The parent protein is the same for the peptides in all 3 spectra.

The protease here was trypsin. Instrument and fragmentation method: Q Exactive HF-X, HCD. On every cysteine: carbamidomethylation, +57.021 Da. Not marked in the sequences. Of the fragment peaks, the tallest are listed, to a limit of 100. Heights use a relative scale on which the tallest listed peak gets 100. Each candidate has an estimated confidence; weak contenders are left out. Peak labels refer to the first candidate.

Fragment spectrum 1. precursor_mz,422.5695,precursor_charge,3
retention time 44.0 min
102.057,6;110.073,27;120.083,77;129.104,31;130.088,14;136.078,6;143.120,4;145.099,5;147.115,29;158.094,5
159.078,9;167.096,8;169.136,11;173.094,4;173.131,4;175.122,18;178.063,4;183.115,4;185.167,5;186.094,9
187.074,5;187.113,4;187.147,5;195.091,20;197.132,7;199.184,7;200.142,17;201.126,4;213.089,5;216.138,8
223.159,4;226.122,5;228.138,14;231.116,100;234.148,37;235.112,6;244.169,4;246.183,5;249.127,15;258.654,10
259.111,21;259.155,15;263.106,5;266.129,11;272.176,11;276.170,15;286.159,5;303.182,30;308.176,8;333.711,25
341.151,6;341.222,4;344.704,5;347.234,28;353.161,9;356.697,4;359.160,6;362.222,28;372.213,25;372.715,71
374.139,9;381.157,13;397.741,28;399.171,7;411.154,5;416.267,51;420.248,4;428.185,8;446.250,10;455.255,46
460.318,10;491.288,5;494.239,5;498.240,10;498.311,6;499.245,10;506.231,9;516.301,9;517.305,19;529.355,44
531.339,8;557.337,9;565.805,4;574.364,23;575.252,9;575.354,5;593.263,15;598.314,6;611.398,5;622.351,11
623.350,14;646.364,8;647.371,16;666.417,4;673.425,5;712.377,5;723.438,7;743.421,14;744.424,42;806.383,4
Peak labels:
120.083 immonium F
129.104 y1-H2O
130.088 y1-NH3
147.115 y1
216.138 a2
226.122 b2-H2O
234.148 y2
303.182 y8(3+)
341.151 b3-H2O
341.222 internal NII
347.234 y3
359.160 b3
460.318 y4
506.231 b4
557.337 y5-NH3
574.364 y5
575.252 b5-H2O
593.263 b5
806.383 b7
Call: DKDFSVNIISK (confidence 0.99)
Another precursor seems to contribute: VPDWVVK, 2+, precursor 421.75. Ions: b2 197.132, y2 246.183, b4 498.240, y4 531.339, y5 646.364, y6 743.421

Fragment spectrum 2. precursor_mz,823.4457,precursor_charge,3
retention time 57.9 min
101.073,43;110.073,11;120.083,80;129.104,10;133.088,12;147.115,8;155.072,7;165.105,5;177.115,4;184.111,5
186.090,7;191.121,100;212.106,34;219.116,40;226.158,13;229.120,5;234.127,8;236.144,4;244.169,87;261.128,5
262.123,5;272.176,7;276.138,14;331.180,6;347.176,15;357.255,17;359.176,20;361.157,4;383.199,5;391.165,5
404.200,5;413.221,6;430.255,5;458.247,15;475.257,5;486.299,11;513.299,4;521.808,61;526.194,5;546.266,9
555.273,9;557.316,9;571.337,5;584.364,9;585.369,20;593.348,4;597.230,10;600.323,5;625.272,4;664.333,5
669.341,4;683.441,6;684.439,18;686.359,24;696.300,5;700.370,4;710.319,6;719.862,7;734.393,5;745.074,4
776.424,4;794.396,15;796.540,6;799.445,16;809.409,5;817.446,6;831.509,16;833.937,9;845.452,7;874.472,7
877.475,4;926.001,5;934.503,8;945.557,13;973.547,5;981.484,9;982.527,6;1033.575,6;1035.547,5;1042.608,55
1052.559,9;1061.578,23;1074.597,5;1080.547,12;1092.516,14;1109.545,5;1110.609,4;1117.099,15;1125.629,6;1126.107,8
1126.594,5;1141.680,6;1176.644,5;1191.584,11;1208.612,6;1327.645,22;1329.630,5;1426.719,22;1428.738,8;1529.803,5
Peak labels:
101.073 immonium Q
110.073 immonium H
120.083 immonium F
129.104 y1-H2O
147.115 y1
184.111 internal PN-CO
186.090 internal QG
191.121 a2
212.106 internal PN
219.116 b2
226.158 y2-H2O
229.120 internal VE
234.127 internal NF-CO
244.169 y2
262.123 internal NF
276.138 internal FQ
347.176 b3
357.255 y3
359.176 internal PNF
404.200 b4
458.247 internal VPNF
486.299 y4
513.299 y9-NH3(2+)
521.808 y9(2+)
557.316 internal PNFVV
571.337 y10(2+)
585.369 y5
600.323 b6-H2O
664.333 b13(2+)
684.439 y6
686.359 internal PNFVVE
817.446 precursor-H2O(3+)
831.509 y7
833.937 y15(2+)
926.001 y17(2+)
945.557 y8
1042.608 y9
1061.578 y20(2+)
1117.099 y21-NH3(2+)
1141.680 y10
1327.645 b13
1426.719 b14
1529.803 y14
Call: AFQGTLLAHTDGDVPNFVVEIPK (confidence 0.99)

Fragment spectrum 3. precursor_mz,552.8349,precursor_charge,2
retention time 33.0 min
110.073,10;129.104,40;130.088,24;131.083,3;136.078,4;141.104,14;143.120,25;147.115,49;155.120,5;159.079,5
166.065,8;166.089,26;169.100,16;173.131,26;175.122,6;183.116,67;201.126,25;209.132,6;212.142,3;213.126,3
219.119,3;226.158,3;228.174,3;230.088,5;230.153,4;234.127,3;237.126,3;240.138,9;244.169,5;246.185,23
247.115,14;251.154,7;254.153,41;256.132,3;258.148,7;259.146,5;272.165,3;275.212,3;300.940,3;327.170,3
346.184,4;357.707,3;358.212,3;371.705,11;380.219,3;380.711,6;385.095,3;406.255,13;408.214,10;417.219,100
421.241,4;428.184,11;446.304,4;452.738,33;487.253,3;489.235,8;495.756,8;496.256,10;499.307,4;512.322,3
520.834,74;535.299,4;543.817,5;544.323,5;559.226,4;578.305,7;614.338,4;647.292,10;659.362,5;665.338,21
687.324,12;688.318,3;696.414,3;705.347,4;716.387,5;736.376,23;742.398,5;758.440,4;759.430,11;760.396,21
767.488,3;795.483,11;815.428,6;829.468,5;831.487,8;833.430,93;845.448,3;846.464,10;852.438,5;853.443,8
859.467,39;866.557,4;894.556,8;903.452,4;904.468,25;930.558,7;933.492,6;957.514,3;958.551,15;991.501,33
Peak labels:
129.104 y1-H2O
130.088 y1-NH3
147.115 y1
228.174 y2-H2O
246.185 y2
371.705 b6-H2O(2+)
380.711 b6(2+)
421.241 b7-H2O(2+)
446.304 y4
520.834 precursor-CH4SO(2+)
544.323 precursor-NH3(2+)
659.362 b5
696.414 b6-CH4SO
742.398 b6-H2O
795.483 b7-CH4SO
894.556 b8-CH4SO
930.558 a8
958.551 b8
Call: RILM(+15.99)ETVVK (confidence 0.98)

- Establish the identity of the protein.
  Glucose-6-phosphate isomerase (pgi, A0A1D2LA04, Brochothrix thermosphacta).

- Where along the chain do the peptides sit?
  DKDFSVNIISK (134-144), RILMETVVK (322-330), AFQGTLLAHTDGDVPNFVVEIPK (365-387).

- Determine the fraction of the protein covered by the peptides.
  10% (43 of 450 residues).